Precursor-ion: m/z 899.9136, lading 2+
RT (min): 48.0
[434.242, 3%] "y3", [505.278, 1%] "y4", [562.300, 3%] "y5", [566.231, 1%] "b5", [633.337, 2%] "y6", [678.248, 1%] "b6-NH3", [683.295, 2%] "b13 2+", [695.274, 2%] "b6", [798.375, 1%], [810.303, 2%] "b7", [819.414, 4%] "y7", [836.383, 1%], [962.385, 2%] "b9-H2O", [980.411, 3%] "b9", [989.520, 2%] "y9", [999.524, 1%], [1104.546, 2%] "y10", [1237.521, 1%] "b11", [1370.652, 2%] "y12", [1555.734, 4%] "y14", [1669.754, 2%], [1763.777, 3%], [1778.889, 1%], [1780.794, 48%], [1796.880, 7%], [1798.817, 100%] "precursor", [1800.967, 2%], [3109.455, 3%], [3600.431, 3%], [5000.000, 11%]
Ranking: {"QDNAHEDGIWAGAWTK": 0.99}
Modified residues: none; Error: +3.1 ppm; Explained intensity: 62%; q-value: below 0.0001; Residues whose order the peaks leave open: Q1-D2, N3-A4, G8-I9, W14-K16

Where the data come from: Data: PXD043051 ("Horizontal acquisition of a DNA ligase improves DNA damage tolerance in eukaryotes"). Sample source (organism): Adineta vaga. Experimental condition: material: whole animal soluble protein extract. Enzyme: trypsin. What were the spectra measured on? timsTOF Pro.